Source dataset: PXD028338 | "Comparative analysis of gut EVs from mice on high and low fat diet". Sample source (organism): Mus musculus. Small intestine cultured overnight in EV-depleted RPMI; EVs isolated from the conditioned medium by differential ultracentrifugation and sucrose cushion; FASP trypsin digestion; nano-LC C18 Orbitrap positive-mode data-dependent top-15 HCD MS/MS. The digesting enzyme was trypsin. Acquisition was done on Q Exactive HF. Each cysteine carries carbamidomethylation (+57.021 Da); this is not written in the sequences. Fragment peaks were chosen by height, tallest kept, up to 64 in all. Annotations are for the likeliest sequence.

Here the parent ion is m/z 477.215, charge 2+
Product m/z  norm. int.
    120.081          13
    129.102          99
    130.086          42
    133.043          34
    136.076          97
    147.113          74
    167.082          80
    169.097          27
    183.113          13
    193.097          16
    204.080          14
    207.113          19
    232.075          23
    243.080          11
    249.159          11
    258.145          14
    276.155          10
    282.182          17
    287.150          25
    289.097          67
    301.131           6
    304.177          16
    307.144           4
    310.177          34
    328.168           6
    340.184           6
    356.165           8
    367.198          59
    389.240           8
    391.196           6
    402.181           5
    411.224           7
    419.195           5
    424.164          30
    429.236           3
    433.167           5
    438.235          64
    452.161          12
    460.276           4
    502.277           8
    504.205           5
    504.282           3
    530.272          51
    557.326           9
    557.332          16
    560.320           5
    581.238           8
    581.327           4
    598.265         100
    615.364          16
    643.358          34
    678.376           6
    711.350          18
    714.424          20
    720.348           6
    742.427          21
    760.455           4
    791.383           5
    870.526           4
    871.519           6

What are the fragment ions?
y(1)-H2O (129.102), y(1)-NH3 (130.086), imm. C(cam) (133.043), imm. Y (136.076), y(1) (147.113), b(2) (243.080), internal-CAG (289.097), y(2) (310.177), a(3) (328.168), b(3) (356.165), y(3) (367.198), internal-ICAG (402.181), y(4) (438.235), internal-CAGY (452.161), y(5)-NH3 (581.238), y(5) (598.265), y(6) (711.350)

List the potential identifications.
* [-17.0265]-QMICAGYK: 99%

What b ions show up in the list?
b2 and b3.